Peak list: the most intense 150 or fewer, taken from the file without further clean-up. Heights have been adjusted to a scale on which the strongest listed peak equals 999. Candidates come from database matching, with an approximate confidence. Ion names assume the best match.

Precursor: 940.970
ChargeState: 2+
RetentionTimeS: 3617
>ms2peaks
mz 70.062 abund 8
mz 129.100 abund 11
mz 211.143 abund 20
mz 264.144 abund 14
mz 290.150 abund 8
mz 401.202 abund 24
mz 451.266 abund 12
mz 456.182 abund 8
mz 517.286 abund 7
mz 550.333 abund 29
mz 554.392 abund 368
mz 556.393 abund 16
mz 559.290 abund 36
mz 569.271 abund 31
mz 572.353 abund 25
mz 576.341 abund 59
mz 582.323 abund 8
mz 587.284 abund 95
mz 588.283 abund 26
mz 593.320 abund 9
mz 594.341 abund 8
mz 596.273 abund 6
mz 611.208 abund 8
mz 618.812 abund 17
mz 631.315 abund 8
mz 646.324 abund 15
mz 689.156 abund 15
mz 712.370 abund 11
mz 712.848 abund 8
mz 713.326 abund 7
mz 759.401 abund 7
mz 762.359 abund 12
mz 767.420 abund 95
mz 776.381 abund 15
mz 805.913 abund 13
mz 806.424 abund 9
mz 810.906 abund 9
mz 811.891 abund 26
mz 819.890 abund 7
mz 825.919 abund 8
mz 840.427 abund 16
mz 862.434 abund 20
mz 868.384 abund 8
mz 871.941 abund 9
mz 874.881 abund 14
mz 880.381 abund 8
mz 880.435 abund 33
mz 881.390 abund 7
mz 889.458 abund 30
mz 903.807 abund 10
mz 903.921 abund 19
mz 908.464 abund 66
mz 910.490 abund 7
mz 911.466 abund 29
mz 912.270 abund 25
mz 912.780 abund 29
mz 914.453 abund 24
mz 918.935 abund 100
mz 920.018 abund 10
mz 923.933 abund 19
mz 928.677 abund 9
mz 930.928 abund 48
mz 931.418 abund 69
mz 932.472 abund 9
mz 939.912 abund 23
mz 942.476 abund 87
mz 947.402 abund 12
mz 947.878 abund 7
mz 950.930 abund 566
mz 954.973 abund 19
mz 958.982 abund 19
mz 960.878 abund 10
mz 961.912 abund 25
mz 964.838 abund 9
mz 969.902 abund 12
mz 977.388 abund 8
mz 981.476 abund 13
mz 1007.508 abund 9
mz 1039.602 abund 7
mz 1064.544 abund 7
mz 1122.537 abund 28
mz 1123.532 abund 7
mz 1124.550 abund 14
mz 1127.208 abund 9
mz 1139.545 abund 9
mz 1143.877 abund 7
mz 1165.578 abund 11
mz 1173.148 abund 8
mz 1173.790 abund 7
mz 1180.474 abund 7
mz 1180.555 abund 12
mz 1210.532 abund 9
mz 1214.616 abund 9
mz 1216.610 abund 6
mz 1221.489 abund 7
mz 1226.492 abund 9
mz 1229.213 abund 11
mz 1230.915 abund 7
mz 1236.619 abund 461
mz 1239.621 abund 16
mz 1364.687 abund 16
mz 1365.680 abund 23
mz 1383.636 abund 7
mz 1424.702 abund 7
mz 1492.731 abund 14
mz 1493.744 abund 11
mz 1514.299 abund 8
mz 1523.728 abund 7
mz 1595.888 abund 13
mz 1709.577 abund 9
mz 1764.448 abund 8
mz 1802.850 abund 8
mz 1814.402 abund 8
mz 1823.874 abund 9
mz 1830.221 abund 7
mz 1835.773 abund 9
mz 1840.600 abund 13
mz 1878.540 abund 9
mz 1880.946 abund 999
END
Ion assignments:
y(3) 451.266
y(4) 550.333
y(9) 1007.508
y(10) 1122.537
y(12) 1364.687
y(13) 1492.731
b(3) 290.150
b(5) 517.286
b(6) 646.324
b(7) 759.401
prec-NH3²⁺ 932.472
prec 1880.946
y(10) 13C 1123.532
y(12) 13C 1365.680
y(13) 13C 1493.744
Interpretation: FAAVQEIDGEDGVVIYR, 0.90
Chemical formula: C84H129N21O28 | Intensity explained: 27% | Backbone bonds with an ion: 8 of 16 | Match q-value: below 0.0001 | Measured neutral mass: 1879.925 Da | Order not shown by the fragments: F1-A3, G9-V13, I15-R17

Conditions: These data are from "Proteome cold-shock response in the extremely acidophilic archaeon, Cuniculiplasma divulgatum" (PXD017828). The sample was obtained from Cuniculiplasma divulgatum. Recorded for this sample: strain: S5 (JCM 30642T); material: cells; medium: modified DSMZ medium 88. For digestion, trypsin was used.